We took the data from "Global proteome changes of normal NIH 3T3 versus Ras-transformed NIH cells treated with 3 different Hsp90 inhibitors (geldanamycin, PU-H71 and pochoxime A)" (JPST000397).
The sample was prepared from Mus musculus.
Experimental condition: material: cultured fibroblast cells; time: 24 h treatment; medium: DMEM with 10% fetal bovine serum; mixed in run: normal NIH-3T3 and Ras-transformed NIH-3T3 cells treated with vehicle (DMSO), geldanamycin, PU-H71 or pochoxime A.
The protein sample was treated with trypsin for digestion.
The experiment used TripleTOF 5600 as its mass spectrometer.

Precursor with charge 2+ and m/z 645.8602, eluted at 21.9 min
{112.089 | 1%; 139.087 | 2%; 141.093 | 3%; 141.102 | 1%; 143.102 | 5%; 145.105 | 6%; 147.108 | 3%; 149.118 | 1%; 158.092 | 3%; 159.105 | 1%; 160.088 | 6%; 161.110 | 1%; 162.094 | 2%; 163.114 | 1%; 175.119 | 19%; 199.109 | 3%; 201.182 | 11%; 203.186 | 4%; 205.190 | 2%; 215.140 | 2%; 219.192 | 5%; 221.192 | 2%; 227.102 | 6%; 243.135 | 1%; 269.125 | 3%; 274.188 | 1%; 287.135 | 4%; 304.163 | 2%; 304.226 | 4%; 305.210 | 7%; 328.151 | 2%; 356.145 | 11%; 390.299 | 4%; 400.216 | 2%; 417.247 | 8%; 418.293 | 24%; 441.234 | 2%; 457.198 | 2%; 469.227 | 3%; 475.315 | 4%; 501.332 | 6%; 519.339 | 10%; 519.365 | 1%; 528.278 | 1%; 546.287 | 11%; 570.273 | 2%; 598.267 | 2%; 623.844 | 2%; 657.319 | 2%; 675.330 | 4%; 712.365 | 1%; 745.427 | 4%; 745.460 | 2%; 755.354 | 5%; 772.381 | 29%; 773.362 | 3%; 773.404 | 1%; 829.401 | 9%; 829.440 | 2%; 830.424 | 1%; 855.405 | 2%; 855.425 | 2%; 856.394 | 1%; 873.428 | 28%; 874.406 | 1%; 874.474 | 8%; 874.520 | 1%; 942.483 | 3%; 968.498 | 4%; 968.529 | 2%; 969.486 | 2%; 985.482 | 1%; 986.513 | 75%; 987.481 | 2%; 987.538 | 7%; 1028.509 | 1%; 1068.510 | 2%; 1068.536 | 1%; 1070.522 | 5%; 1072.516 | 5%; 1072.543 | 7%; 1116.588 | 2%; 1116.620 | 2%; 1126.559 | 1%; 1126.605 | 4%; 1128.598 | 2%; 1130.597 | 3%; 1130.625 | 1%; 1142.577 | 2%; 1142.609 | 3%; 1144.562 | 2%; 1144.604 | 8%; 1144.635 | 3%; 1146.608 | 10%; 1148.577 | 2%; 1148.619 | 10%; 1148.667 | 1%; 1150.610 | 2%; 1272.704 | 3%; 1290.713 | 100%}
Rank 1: [+304.2054]-LTPEEIER, probability 0.99
Molecular formula: C49[13C]7H95N14[15N]O19
Intensity explained: 51%
Cleavages seen: 7 of 7
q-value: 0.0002
Protein: Endoplasmic reticulum chaperone BiP (Hspa5, P20029)
Protein positions: 534-541
Organism: Mus musculus
Residues the ladder does not order: none
Identified fragments: 175.119 [y1], 304.163 [y2], 417.247 [y3], 546.287 [y4], 675.330 [y5], 772.381 [y6], 873.428 [y7], 418.293 [b1], 519.339 [b2], 745.427 [b4], 874.474 [b5], 1116.620 [b7], 158.092 [y1-NH3], 287.135 [y2-NH3], 400.216 [y3-NH3], 528.278 [y4-H2O], 657.319 [y5-H2O], 755.354 [y6-NH3], 855.425 [y7-H2O], 856.394 [y7-NH3], 501.332 [b2-H2O], 390.299 [a1], 1290.713 [precursor], 328.151 [internal TPE], 356.145 [internal PEE], 469.227 [internal PEEI], 598.267 [internal PEEIE], 305.210 [cleaved tag]